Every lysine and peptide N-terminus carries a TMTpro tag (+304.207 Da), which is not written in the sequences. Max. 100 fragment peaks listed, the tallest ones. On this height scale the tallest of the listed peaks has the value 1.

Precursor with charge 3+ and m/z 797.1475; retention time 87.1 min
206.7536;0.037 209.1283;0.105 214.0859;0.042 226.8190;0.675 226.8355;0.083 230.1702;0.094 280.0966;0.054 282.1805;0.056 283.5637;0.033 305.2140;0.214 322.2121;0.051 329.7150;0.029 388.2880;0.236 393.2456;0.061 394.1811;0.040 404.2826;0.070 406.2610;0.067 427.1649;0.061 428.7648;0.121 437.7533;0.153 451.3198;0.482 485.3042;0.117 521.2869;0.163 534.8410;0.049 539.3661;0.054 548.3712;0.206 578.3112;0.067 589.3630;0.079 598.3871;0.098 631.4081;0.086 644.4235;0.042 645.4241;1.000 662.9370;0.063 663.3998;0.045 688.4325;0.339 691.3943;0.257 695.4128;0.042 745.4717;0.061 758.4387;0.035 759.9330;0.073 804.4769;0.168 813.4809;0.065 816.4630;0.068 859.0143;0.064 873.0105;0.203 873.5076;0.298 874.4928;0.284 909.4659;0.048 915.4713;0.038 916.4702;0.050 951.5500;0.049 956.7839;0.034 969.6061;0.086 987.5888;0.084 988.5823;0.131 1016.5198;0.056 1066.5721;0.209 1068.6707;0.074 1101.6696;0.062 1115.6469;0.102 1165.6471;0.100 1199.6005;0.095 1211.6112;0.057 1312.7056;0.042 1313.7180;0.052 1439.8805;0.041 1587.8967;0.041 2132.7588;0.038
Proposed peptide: TDGILFDVFKPPK (secure)
Formula: C95[13C]21H184N18[15N]6O28
Theoretical neutral mass: 2388.4239 Da
Precursor mass error: -1.3 ppm
Cleavages seen: 12 of 12
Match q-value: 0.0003
Residues the ladder does not order: none
Ions assigned: tag ion at 305.2140, b1 at 406.2610, y1 at 451.3198, b2 at 521.2869, y4^2+ at 539.3661, y2 at 548.3712, b3 at 578.3112, y3 at 645.4241, a4 at 663.3998, b4 at 691.3943, b5 at 804.4769, b10^2+ at 873.0105, b10^2+ isotope at 873.5076, b6 at 951.5500, b7 at 1066.5721, b8 at 1165.6471, b9 at 1312.7056, b9 isotope at 1313.7180

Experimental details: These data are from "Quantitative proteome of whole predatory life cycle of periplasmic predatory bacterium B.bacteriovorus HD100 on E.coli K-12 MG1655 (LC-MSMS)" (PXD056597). Sample from Bdellovibrio bacteriovorus HD100. Sample conditions: strain: HD100 and K-12 MG1655; material: cell pellet; genotype: wild type; medium: Ca/HEPES buffer. Protease for the digest: trypsin. Spectra from Orbitrap Fusion Lumos.